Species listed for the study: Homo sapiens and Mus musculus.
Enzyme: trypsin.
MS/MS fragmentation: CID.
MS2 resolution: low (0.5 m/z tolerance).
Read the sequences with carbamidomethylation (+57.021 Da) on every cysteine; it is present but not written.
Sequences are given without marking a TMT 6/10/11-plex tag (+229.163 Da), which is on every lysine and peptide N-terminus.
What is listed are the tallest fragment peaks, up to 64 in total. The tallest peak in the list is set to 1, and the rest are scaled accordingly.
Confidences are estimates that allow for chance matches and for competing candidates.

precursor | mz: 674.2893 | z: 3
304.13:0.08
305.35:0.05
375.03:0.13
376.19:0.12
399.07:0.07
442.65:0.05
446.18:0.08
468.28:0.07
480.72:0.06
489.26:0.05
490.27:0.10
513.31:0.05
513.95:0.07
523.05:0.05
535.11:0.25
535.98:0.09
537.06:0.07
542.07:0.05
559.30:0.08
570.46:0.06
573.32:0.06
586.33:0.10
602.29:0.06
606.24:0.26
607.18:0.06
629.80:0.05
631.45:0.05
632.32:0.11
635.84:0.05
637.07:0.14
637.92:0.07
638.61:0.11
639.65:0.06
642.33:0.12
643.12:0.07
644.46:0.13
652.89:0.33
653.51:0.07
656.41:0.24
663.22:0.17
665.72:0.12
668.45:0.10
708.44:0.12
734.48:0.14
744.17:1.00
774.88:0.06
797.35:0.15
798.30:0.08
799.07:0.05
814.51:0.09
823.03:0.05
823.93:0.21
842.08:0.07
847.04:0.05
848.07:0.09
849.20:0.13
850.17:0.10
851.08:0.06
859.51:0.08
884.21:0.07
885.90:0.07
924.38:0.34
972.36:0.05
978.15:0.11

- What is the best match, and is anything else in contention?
  M(ox)LFCSCQDQACAER
ID confidence: 99%
Lower-ranked matches: none

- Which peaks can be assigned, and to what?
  {"304.13": "y2+", "375.03": "y3+", "535.11": "y4+", "606.24": "y5+", "849.20": "y7+", "489.26": "y8++", "490.27": "b2+", "797.35": "b4+", "884.21": "b5+", "644.46": "b8++", "708.44": "b9++", "744.17": "b10++", "823.93": "b11++", "859.51": "b12++", "668.45": "parent-H2O+++", "535.98": "y4+ M+1", "607.18": "y5+ M+1", "798.30": "b4+ M+1"}

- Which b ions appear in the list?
  b2, b4, b5, b8, b9, b10, b11 and b12.